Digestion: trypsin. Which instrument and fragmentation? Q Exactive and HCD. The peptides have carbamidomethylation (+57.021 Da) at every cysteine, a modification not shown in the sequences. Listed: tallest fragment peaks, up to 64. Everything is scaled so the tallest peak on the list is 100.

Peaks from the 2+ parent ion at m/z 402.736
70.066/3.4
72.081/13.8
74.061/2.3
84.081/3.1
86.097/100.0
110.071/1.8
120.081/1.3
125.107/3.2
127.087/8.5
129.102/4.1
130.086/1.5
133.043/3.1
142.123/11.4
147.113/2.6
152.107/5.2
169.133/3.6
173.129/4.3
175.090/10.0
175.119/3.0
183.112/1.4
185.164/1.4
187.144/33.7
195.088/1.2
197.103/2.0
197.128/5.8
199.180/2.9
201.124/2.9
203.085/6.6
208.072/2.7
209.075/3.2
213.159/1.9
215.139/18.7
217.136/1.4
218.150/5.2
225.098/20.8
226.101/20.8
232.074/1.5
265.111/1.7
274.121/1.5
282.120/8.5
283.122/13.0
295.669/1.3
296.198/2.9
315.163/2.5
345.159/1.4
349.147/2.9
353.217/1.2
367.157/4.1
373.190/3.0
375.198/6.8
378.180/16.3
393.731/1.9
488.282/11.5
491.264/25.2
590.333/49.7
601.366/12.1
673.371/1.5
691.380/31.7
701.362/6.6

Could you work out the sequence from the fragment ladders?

The precursor ion at m/z 402.736 carries charge 2+, so its neutral mass is 803.457 Da.

Take water plus a proton (19.018) as the start and read the y series from the C-terminus:
y1 147.113: +128.095 = K
y2 218.150: +71.037 = A
y3 378.180: +160.030 = C(+57.02)
y4 491.264: +113.084 = L/I
y5 590.333: +99.069 = V
y6 691.380: +101.047 = T
Last y ion to whole peptide (MH+): 113.08 = L/I

Matched to LTVLCAK, 803.458 Da calc. Telling L from I takes more than these masses.

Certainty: almost certain
Interpreted peaks: y1 (147.113), y2 (218.150), y3 (378.180), y4 (491.264), y5 (590.333), y5^2 (295.669), y6 (691.380), b2 (215.139), y1-H2O (129.102), y1-NH3 (130.086), y2-NH3 (201.124), y6-H2O (673.371), b2-H2O (197.128), b3-H2O (296.198), a2 (187.144), parent-H2O^2 (393.731), int(VL-CO) (185.164), int(VL) (213.159), int(CA) (232.074), int(LC) (274.121), int(LCA) (345.159), int(VLC) (373.190), imm V (72.081), imm T (74.061), imm K-NH3 (84.081), imm L/I (86.097), imm C(cam) (133.043)